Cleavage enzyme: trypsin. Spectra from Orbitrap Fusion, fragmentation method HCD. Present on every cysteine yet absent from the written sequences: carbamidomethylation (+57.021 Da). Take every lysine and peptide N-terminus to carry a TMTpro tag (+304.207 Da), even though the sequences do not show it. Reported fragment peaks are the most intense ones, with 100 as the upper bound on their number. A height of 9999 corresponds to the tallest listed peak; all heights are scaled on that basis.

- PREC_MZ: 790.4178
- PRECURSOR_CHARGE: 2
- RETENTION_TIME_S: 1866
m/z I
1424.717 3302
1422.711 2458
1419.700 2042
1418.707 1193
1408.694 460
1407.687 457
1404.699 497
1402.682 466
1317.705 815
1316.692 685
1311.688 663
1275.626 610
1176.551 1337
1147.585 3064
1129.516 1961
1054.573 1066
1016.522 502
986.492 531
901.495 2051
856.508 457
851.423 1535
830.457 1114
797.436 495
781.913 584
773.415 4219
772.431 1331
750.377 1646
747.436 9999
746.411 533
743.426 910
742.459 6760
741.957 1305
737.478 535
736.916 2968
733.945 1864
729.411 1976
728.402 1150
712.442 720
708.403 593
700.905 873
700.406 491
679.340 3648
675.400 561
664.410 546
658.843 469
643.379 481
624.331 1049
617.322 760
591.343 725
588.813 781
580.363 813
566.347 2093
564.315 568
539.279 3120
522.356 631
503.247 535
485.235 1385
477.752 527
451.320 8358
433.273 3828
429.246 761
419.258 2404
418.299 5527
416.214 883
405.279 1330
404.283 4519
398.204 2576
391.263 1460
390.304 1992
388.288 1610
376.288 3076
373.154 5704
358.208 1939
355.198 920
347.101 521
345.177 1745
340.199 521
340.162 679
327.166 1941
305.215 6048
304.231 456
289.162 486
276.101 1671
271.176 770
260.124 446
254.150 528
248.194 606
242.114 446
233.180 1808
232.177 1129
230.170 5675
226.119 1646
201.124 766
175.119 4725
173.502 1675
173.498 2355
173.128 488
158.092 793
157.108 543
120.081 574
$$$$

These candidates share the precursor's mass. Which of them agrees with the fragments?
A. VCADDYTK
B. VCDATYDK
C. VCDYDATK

Candidate B. Totals of matched b and y ions: 8 for A, 13 for B and 8 for C.

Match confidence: almost certain, 99%
Fragment ions: 305.22 is whole tag, 347.10 is int. CDA, 376.29 is a1, 404.28 is b1, 451.32 is y1, 564.32 is b2, 566.35 is y2, 679.34 is b3, 729.41 is y3, 750.38 is b4, 830.46 is y4, 851.42 is b5, 901.50 is y5, 1016.52 is y6, 1129.52 is b7, 1176.55 is y7